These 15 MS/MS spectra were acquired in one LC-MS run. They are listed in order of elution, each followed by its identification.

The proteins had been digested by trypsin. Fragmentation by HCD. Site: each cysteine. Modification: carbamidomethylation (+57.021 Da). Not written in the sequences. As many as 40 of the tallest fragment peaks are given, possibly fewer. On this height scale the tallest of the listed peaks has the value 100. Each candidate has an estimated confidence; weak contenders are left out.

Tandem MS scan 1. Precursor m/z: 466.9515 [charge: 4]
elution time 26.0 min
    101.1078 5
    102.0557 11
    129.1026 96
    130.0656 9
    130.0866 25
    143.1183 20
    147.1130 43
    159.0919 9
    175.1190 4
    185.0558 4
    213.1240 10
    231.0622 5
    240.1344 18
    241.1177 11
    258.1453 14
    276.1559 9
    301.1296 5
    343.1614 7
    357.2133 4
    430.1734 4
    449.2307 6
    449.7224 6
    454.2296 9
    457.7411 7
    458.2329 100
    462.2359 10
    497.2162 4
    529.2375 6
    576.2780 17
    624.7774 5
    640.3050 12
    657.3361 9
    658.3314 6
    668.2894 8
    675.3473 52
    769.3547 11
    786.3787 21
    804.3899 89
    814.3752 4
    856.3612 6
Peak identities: 175.1190 -> y1 +R; 856.3612 -> y8; 497.2162 -> y9(2+) +H; 624.7774 -> y12(2+) +GPT; 668.2894 -> y13(2+) +S; 143.1183 -> a2; 258.1453 -> a3; 102.0557 -> immonium E
Candidate: GLDDESGPTHGNDSGNHR [90%]

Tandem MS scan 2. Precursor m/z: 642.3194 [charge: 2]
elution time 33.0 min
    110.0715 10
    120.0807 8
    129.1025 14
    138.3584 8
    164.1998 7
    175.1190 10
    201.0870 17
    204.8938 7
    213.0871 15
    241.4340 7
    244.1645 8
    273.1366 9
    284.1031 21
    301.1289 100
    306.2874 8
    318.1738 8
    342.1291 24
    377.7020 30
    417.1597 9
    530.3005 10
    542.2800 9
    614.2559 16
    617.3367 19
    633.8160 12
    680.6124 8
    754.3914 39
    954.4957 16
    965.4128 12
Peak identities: 175.1190 -> y1 +R; 530.3005 -> y5; 617.3367 -> y6 +S; 754.3914 -> y7 +H; 377.7020 -> y7(2+); 954.4957 -> y9 +SI; 542.2800 -> y10(2+) +E; 201.0870 -> b2 +AE; 417.1597 -> b4 +ES; 633.8160 -> parent-NH3(2+); 110.0715 -> immonium H
Candidate: AEESIHSGNALR [99%]

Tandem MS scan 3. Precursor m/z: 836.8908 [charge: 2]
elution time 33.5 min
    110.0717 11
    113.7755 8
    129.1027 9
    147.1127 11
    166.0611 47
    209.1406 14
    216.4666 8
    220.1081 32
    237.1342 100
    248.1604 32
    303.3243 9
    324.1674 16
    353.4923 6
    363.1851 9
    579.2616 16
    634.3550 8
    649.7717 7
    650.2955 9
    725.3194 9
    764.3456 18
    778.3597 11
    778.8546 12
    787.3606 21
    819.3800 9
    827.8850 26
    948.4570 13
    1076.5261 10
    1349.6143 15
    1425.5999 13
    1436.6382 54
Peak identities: 147.1127 -> y1 +K; 248.1604 -> y2 +T; 363.1851 -> y3 +D; 579.2616 -> y5 +SE; 650.2955 -> y6 +A; 764.3456 -> y7 +N; 948.4570 -> y9 +LA; 1076.5261 -> y10 +Q; 1349.6143 -> y13 +GSE; 1436.6382 -> y14 +S; 787.3606 -> y15(2+) +H; 237.1342 -> b2 +VH; 324.1674 -> b3 +S; 725.3194 -> b7; 1425.5999 -> b14; 129.1027 -> y1-H2O; 778.3597 -> y15-H2O(2+); 778.8546 -> y15-NH3(2+); 209.1406 -> a2; 827.8850 -> parent-H2O(2+); 110.0717 -> immonium H
Candidate: VHSGSEQLANASEDTK [99%]

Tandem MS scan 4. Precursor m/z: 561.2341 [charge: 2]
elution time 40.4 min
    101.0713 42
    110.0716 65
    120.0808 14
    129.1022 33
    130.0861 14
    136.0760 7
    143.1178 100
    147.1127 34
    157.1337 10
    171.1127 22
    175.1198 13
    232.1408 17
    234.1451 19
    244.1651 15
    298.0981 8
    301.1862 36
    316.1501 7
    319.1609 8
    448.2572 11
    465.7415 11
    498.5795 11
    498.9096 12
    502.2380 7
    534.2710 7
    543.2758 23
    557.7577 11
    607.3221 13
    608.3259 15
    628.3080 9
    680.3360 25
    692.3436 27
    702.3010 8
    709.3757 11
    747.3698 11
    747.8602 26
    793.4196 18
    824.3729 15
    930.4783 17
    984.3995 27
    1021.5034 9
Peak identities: 175.1198 -> y1 +R; 824.3729 -> y6; 984.3995 -> y7 +C; 298.0981 -> b2 +HC; 110.0716 -> immonium H; 120.0808 -> immonium F
Candidate: HCNCIFDR [90%]

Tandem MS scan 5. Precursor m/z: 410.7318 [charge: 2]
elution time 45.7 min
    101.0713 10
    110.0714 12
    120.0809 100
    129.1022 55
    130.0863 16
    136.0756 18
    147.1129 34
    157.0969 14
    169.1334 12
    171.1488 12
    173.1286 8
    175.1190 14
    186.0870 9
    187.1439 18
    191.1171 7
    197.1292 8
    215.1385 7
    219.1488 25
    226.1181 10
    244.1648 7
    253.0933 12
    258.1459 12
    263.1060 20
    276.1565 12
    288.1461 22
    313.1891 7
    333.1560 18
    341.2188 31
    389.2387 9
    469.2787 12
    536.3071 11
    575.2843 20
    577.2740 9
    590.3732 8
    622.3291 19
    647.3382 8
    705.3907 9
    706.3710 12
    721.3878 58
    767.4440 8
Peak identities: 147.1129 -> y1 +K; 276.1565 -> y2 +E; 389.2387 -> y3 +I; 536.3071 -> y4 +F; 721.3878 -> y6 +GQ; 157.0969 -> b2 +VG; 130.0863 -> y1-NH3; 258.1459 -> y2-H2O; 647.3382 -> y5-NH3; 129.1022 -> a2; 186.0870 -> internal GQ; 333.1560 -> internal GQF; 101.0713 -> immonium Q; 120.0809 -> immonium F
Candidate: VGQFIEK [99%]

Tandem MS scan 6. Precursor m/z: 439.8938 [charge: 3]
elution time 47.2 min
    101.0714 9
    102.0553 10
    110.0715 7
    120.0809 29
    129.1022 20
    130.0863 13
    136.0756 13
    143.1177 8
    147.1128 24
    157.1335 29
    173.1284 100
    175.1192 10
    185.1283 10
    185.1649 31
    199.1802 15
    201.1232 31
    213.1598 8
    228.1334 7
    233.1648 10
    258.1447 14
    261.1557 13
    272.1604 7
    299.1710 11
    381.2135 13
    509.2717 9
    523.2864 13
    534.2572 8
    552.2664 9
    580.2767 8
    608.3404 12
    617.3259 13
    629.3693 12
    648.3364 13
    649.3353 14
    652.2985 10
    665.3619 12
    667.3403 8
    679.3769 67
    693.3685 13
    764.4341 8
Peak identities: 147.1128 -> y1 +K; 552.2664 -> y4 +EFE; 213.1598 -> b2 +IV; 667.3403 -> b6; 129.1022 -> y1-H2O; 130.0863 -> y1-NH3; 258.1447 -> y2-H2O; 534.2572 -> y4-H2O; 649.3353 -> b6-H2O; 185.1649 -> a2; 102.0553 -> immonium E; 110.0715 -> immonium H; 120.0809 -> immonium F
Candidate: IVHSETVEFEK [90%]

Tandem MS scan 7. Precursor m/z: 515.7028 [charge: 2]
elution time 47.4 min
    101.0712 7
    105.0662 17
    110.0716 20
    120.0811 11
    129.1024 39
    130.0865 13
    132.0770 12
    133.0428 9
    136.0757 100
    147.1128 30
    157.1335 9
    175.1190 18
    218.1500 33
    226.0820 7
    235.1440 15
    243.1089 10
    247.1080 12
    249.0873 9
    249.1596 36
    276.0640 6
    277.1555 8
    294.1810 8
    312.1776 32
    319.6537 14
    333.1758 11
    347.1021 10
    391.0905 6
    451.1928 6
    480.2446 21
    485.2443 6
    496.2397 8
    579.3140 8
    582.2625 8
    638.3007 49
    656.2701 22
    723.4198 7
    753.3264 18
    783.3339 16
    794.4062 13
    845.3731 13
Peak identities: 147.1128 -> y1 +K; 294.1810 -> y2 +F; 783.3339 -> y6; 129.1024 -> y1-H2O; 130.0865 -> y1-NH3; 277.1555 -> y2-NH3; 120.0811 -> immonium F; 133.0428 -> immonium C(cam)
Candidate: SCCDDVFK [90%]

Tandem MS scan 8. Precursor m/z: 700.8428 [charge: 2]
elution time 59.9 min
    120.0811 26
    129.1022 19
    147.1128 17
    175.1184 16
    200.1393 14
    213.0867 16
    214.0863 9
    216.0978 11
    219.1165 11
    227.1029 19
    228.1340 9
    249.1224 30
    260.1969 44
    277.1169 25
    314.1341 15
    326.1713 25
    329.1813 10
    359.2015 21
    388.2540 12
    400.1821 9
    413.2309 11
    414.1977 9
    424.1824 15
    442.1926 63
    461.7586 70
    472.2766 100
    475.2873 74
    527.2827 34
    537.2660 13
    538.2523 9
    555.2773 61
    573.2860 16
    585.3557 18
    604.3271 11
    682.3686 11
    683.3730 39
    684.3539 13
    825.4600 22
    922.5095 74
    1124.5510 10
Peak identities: 175.1184 -> y1 +R; 359.2015 -> y3 +PS; 825.4600 -> y7; 413.2309 -> y7(2+); 922.5095 -> y8 +P; 461.7586 -> y8(2+); 1124.5510 -> y10 +SD; 277.1169 -> b2 +FE; 249.1224 -> a2; 120.0811 -> immonium F
Candidate: FESDPPQQLPSR [90%]

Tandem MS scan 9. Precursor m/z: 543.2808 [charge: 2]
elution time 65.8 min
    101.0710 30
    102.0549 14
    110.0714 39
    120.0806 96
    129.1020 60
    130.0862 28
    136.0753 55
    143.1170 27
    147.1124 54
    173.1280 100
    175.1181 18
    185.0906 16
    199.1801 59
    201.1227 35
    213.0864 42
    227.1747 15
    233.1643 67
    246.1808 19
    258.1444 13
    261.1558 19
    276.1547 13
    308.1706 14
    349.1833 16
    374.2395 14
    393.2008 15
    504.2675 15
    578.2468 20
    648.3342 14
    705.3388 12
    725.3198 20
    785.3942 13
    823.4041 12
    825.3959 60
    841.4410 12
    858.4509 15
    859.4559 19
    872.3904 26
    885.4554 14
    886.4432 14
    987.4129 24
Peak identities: 147.1124 -> y1 +K; 246.1808 -> y2 +V; 825.3959 -> y7; 261.1558 -> b2 +FI; 129.1020 -> y1-H2O; 130.0862 -> y1-NH3; 233.1643 -> a2; 102.0549 -> immonium E; 120.0806 -> immonium F; 136.0753 -> immonium Y
Candidate: FIGEETYVK [90%]

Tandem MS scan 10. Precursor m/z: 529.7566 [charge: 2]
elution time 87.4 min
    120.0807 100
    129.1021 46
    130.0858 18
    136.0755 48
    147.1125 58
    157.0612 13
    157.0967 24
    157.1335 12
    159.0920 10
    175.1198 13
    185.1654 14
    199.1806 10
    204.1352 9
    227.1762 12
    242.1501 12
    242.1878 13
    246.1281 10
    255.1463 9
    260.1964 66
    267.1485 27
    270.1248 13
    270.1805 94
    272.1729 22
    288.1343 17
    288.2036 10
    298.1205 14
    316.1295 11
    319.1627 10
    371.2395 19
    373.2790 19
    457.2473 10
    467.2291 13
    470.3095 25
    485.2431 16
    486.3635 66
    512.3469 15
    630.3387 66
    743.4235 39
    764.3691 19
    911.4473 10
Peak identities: 147.1125 -> y1 +K; 764.3691 -> y6; 911.4473 -> y7 +F; 129.1021 -> y1-H2O; 130.0858 -> y1-NH3; 267.1485 -> a2; 120.0807 -> immonium F; 136.0755 -> immonium Y; 159.0920 -> immonium W
Candidate: FFNGPYWK [90%]

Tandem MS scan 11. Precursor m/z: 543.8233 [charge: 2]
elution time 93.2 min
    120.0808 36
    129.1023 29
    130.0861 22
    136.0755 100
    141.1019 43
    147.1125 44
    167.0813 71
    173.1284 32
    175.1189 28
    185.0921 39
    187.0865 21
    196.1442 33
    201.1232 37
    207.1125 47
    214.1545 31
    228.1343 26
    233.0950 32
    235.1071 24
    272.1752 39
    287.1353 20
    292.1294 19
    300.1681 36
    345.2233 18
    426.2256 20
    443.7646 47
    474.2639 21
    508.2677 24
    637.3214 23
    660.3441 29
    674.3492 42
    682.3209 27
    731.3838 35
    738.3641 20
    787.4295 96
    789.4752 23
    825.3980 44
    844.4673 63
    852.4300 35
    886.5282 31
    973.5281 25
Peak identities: 147.1125 -> y1 +K; 789.4752 -> y7; 886.5282 -> y8 +P; 443.7646 -> y8(2+); 201.1232 -> b2 +IS; 129.1023 -> y1-H2O; 130.0861 -> y1-NH3; 173.1284 -> a2
Candidate: ISPTDISLLK [90%]

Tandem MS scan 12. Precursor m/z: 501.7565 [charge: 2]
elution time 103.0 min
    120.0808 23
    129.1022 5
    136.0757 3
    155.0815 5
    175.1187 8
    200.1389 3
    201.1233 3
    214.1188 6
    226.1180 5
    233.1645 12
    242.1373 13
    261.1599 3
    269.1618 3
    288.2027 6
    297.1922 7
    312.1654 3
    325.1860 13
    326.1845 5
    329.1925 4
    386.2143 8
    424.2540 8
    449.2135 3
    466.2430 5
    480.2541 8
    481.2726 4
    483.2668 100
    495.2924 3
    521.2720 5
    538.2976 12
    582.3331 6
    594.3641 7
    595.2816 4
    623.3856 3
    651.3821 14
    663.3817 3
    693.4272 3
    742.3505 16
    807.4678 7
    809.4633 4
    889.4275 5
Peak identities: 175.1187 -> y1 +R; 480.2541 -> y4 +GFT; 595.2816 -> y5 +D; 742.3505 -> y6 +F; 889.4275 -> y7 +F; 261.1599 -> b2 +LF; 233.1645 -> a2; 120.0808 -> immonium F
Candidate: LFFDGFTR [99%]

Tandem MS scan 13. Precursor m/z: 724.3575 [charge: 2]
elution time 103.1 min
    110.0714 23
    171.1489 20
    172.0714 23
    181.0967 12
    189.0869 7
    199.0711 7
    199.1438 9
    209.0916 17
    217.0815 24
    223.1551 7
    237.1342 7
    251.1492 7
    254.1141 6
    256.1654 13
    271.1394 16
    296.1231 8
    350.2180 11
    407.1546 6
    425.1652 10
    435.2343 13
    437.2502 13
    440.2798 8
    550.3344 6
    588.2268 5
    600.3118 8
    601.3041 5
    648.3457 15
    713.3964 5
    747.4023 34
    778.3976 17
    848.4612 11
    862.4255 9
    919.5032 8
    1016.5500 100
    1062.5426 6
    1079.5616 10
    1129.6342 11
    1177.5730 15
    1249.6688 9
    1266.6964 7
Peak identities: 747.4023 -> y6; 862.4255 -> y7 +D; 1062.5426 -> y9 +SL; 1177.5730 -> y10 +D; 172.0714 -> b2 +NG; 271.1394 -> b3 +V; 254.1141 -> b3-NH3
Candidate: NGVDSLDPFDQIK [90%]

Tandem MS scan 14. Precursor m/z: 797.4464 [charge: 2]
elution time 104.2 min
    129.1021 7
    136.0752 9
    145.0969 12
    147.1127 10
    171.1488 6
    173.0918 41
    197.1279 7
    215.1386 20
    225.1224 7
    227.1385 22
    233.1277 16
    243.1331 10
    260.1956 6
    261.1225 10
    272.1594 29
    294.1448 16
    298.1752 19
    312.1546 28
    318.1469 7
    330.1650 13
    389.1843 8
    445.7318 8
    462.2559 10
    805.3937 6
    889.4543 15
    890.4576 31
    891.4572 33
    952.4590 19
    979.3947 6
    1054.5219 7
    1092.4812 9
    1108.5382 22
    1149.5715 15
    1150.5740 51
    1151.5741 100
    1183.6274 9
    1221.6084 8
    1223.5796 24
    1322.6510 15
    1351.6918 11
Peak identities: 147.1127 -> y1 +K; 260.1956 -> y2 +L; 1183.6274 -> y10; 227.1385 -> b2 +[Acetyl]-AL; 298.1752 -> b3 +A; 1221.6084 -> b11; 129.1021 -> y1-H2O
Candidate: [Acetyl]-ALAISHEDTQILLK [90%]

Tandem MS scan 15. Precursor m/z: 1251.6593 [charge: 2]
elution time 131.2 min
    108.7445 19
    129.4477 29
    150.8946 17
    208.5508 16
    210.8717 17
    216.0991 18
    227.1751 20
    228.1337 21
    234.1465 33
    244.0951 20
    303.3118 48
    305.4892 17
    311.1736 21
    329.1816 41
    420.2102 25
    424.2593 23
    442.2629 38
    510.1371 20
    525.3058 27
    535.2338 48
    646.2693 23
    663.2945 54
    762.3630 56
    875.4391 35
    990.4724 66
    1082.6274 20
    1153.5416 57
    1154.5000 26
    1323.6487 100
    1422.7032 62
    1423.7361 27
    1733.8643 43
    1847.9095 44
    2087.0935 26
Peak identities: 234.1465 -> y2 +SK; 420.2102 -> y4 +AD; 535.2338 -> y5 +D; 663.2945 -> y6 +Q; 762.3630 -> y7 +V; 875.4391 -> y8 +I; 990.4724 -> y9 +D; 1153.5416 -> y10 +Y; 1323.6487 -> y12 +GL; 1422.7032 -> y13 +V; 227.1751 -> b2 +IL; 442.2629 -> b4 +TN; 646.2693 -> y6-NH3; 424.2593 -> b4-H2O; 216.0991 -> internal TN; 228.1337 -> internal NL; 311.1736 -> internal PNV; 329.1816 -> internal LTN
Candidate: ILTNLTGGPNVVGLYDIVQDADSK [99%]